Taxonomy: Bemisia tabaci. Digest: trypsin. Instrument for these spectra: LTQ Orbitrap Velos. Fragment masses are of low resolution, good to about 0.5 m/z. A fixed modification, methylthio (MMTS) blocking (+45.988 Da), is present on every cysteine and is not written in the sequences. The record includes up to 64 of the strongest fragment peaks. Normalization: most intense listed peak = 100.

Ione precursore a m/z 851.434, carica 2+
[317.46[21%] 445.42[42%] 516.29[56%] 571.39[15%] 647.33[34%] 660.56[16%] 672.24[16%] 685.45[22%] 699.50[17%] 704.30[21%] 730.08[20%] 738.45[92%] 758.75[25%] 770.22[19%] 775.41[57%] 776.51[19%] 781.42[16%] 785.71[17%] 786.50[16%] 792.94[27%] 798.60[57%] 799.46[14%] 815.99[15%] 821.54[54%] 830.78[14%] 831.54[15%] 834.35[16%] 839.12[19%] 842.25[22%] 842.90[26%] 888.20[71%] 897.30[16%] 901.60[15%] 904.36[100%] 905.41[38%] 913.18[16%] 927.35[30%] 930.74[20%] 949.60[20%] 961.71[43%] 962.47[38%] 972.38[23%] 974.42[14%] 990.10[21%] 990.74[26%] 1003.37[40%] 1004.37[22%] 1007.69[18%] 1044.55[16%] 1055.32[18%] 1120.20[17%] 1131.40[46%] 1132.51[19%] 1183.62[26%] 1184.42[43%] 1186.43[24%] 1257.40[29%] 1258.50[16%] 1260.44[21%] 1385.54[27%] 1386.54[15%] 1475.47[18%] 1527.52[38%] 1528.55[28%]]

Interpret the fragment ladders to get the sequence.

For the precursor at m/z 851.434 in charge state 2+, the neutral mass is 1700.853 Da.

In the y series, reading runs from the C-terminus and begins at water plus a proton (19.018):
y? 445.42: +426.40 = an open gap
y? 516.29: +70.87 = A
y? 647.33: +131.04 = M
y? 775.41: +128.08 = K/Q
y? 904.36: +128.95 = E
y? 1003.37: +99.01 = V
y? 1131.40: +128.03 = K/Q
y? 1260.44: +129.04 = E
y? 1475.47: +215.03 = a gap, perhaps K/Q + S, or N + T
From the last y ion up to MH+: 226.39 = a gap, perhaps E + P, or L/I + L/I

b-ion series, N-terminus onward, starting at 1.007 (a proton):
b? 571.39: +570.38 = an open gap
b? 699.50: +128.11 = K/Q
b? 927.35: +227.85 = a gap, perhaps D + L/I, or E + V, or M + P, or N + N
b? 1055.32: +127.97 = K/Q
b? 1186.43: +131.11 = M
b? 1257.40: +70.97 = A
b? 1385.54: +128.14 = K/Q
b? 1527.52: +141.98 = a mass that would fit A + A
Difference between MH+ less water and the last b ion: 156.33 = R

Partial sequence: [226.39][215.03]E(K/Q)VE(K/Q)MA(K/Q)[141.98]R.

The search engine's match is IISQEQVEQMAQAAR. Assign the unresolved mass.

226.39: II, 226.168 by calculation
215.03: SQ, 215.091 by calculation
141.98: AA, 142.074 by calculation
Whole peptide: calculated 1700.852 Da, measured 1700.853.

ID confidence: very high, 99%
Annotation:
- y4, 445.42
- y5, 516.29
- b5, 571.39
- y6, 647.33
- b6, 699.50
- y13++, 738.45
- y7, 775.41
- y7 isotope, 776.51
- b7-NH3, 781.42
- parent-H2O++, 842.25
- y8, 904.36
- y8 isotope, 905.41
- b8, 927.35
- y9, 1003.37
- y9 isotope, 1004.37
- b9, 1055.32
- y10, 1131.40
- y10 isotope, 1132.51
- b10, 1186.43
- b11, 1257.40
- b11 isotope, 1258.50
- y11, 1260.44
- b12, 1385.54
- b12 isotope, 1386.54
- y13, 1475.47
- b14, 1527.52
- b14 isotope, 1528.55